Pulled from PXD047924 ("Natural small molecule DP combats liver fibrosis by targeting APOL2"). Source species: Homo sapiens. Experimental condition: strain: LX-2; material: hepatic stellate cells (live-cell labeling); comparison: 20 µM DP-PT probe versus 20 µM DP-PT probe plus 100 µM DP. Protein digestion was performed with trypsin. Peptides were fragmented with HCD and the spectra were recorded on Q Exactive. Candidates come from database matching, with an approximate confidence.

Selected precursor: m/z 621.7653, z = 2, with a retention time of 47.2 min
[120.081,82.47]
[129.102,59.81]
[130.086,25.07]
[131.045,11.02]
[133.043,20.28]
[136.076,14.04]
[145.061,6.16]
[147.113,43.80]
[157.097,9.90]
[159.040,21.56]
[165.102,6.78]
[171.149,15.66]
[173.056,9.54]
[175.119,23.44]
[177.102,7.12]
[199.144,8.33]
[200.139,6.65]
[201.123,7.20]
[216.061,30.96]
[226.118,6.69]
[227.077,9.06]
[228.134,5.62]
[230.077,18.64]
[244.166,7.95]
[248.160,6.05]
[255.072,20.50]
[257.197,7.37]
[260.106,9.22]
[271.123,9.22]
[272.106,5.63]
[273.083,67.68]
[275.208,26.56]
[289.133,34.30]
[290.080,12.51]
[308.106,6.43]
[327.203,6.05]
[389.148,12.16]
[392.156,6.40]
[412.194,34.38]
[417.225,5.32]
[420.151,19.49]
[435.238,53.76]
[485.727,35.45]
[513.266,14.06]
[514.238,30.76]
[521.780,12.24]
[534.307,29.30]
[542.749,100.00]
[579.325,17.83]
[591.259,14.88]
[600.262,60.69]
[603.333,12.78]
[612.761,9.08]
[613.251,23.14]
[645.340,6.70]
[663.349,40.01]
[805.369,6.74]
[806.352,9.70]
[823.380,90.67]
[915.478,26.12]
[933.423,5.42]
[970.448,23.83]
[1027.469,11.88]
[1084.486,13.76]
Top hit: (carb)-DGGFC(cam)EVC(cam)KK - 90%
Modified residues: carbamylation on the N-terminus, carbamidomethylation on C5 and carbamidomethylation on C8 | Theoretical neutral mass: 1241.5169 Da | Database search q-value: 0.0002 | From protein: Prosaposin (PSAP, P07602) | Position in protein: 405-414 | Protein's organism: Homo sapiens | Precursor neutral mass: 1241.516 Da
Identified fragments: 147.113 y1 | 275.208 y2 | 435.238 y3 | 534.307 y4 | 663.349 y5 | 823.380 y6 | 412.194 y6++ | 970.448 y7 | 485.727 y7++ | 1027.469 y8 | 514.238 y8++ | 1084.486 y9 | 542.749 y9++ | 159.040 b1 | 216.061 b2 | 273.083 b3 | 420.151 b4 | 129.102 y1-H2O | 130.086 y1-NH3 | 257.197 y2-H2O | 417.225 y3-H2O | 645.340 y5-H2O | 805.369 y6-H2O | 806.352 y6-NH3 | 255.072 b3-H2O | 131.045 a1 | 392.156 a4 | 612.761 p-H2O++ | 613.251 p-NH3++ | 260.106 int. VC(cam) | 289.133 int. C(cam)K | 290.080 int. C(cam)E | 308.106 int. FC(cam) | 389.148 int. C(cam)EV | 120.081 F immonium | 133.043 C(cam) immonium